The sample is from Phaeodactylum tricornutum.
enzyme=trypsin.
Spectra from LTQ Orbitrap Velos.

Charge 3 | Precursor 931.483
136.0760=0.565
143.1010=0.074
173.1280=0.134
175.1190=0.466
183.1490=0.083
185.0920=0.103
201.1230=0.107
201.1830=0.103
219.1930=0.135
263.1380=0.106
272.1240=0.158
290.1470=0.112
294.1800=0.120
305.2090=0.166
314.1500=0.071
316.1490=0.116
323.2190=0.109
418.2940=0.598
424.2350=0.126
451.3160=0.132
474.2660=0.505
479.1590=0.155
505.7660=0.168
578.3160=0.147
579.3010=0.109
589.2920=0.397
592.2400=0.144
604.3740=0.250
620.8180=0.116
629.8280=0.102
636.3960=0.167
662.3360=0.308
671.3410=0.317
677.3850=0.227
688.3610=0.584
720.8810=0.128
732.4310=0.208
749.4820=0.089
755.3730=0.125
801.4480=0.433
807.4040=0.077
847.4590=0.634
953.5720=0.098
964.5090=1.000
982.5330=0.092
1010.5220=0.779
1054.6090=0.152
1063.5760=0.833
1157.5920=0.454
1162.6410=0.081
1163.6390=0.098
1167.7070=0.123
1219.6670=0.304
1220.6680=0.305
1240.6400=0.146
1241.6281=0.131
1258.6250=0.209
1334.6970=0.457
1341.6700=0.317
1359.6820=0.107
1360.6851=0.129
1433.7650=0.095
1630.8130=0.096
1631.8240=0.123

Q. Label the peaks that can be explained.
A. 175.1190: y1 +R, 290.1470: y2 +D, 474.2660: y4 +AI, 589.2920: y5 +D, 688.3610: y6 +V, 801.4480: y7 +L, 964.5090: y8 +Y, 1063.5760: y9 +V, 1162.6410: y10 +V, 1219.6670: y11 +G, 1334.6970: y12 +D, 1433.7650: y13 +V, 418.2940: b1 +(itraq8)-L, 604.3740: b2 +W, 732.4310: b3 +Q, 847.4590: b4 +D, 1010.5220: b5 +Y, 1157.5920: b6 +F, 1258.6250: b7 +T, 1359.6820: b8 +T, 1630.8130: b11 +VDG, 671.3410: y6-NH3, 1240.6400: b7-H2O, 1241.6281: b7-NH3, 1341.6700: b8-H2O, 982.5330: a5, 173.1280: internal-TV-CO, 201.1230: internal-TV, 263.1380: internal-VY, 272.1240: internal-VDG, 316.1490: internal-TVD, 136.0760: Imm-Y, 1163.6390: y10 13C, 1220.6680: y11 13C, 1360.6851: b8 13C, 1631.8240: b11 13C

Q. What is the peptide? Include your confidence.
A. (itraq8)-LWQDYFTTVDGVVYLVDAIDR
Probability correct: 0.99